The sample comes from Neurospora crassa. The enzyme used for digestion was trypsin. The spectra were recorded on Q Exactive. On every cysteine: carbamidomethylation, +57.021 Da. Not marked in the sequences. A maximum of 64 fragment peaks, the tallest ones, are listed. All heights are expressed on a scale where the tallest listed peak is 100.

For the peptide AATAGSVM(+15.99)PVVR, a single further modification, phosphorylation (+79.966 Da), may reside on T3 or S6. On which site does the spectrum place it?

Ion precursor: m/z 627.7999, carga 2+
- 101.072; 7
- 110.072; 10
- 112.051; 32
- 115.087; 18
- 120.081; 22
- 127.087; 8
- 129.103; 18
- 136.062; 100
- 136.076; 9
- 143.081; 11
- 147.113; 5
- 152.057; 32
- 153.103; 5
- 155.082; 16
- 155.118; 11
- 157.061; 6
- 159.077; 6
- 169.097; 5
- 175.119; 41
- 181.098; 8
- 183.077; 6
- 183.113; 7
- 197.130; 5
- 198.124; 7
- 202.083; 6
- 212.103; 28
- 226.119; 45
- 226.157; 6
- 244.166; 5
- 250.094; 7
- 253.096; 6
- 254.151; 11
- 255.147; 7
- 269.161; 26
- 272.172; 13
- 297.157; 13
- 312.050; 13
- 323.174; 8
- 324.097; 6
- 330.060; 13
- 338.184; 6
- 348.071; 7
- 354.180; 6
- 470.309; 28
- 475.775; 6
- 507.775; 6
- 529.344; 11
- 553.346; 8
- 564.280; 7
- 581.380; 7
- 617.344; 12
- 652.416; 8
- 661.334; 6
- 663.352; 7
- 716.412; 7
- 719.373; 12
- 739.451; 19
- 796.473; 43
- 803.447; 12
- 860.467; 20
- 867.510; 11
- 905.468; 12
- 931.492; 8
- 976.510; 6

With the modification on T3 there is a fit to b3 at 324.097, y7 at 803.447 and y8 at 860.467; with it on S6 there is not. The modification resides on T3; written in full, AAT(+79.97)AGSVM(+15.99)PVVR.

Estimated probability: 0.99
Annotation:
b3-H3PO4: 226.119
y8-CH4SO: 796.473
y1: 175.119
y4: 470.309
y8: 860.467
y7-CH4SO: 739.451
a2: 115.087
b4-H3PO4: 297.157
y5: 617.344
y7: 803.447
b2: 143.081
y9-CH4SO: 867.510
y5-CH4SO: 553.346
y6-CH4SO: 652.416
y6: 716.412
b3: 324.097
y10-H3PO4++: 507.775
b5-H3PO4: 354.180